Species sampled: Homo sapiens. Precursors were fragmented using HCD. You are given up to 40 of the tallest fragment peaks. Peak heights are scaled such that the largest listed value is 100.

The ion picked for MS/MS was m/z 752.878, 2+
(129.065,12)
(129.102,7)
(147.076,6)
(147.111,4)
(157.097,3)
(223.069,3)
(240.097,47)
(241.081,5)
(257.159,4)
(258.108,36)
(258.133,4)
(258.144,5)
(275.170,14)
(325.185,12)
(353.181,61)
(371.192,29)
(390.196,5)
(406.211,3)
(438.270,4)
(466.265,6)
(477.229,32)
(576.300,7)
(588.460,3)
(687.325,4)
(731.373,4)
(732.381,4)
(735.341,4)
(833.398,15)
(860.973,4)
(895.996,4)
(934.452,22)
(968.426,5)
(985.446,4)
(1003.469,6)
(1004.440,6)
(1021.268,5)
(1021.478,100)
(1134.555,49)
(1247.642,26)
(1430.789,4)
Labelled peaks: 147.11 [y1] | 275.17 [y2] | 390.20 [y3] | 477.23 [y4] | 576.30 [y5] | 833.40 [y7] | 934.45 [y8] | 1021.48 [y9] | 1134.56 [y10] | 1247.64 [y11] | 258.11 [b2] | 371.19 [b3] | 129.10 [y1-18] | 257.16 [y2-18] | 258.14 [y2-17] | 687.33 [y6-17] | 1003.47 [y9-18] | 1004.44 [y9-17] | 240.10 [b2-18] | 241.08 [b2-17] | 353.18 [b3-18] | 466.27 [b4-18]
Best match: EQLLSTEQVSDQK
Conf.: almost certain, 99%
Runners-up: nothing close
Modified residues: none
Chemical formula: C62H105N17O26
Calculated mass: 1503.7417 Da
Explained intensity: 85%
Cleavages seen: 10 of 12
Protein: Multimerin-1 (MMRN1, Q13201)
Organism: Homo sapiens
Observed mass: 1503.741 Da